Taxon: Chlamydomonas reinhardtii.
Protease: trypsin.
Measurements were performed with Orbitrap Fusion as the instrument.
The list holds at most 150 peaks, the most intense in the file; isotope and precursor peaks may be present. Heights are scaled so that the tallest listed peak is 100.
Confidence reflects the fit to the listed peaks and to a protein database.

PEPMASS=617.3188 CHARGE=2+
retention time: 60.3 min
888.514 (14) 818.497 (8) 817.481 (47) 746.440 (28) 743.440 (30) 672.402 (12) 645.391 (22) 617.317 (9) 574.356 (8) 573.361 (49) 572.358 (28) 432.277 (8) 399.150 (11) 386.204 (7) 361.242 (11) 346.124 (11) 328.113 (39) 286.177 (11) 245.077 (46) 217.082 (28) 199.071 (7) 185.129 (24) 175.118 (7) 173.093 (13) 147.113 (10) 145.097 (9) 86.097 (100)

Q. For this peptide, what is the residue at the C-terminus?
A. Lysine, written K.

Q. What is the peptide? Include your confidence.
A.
1. DETAATAAAATLK: almost certain

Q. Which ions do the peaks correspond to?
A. y1+ at 147.11; y3+ at 361.24; y4+ at 432.28; y6+ at 574.36; y7+ at 645.39; y8+ at 746.44; y9+ at 817.48; y10+ at 888.51; b2+ at 245.08; b3+ at 346.12; b3-H2O+ at 328.11; b4-H2O+ at 399.15; a2+ at 217.08; precursor++ at 617.32; TA-CO internal at 145.10; TA internal at 173.09; ATL internal at 286.18; imm(L/I) at 86.10

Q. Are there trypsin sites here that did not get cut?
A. No, none.

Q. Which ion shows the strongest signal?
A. The ion imm(L/I) accounts for m/z 86.097: the immonium ion of leucine or isoleucine.

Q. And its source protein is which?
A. Uncharacterized protein (CHLRE_06g290350v5, A0A2K3DQ98), residues 147 to 159.

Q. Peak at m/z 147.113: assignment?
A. m/z 147.113 is labelled y1+, which refers to the last residue (K), charge 1+.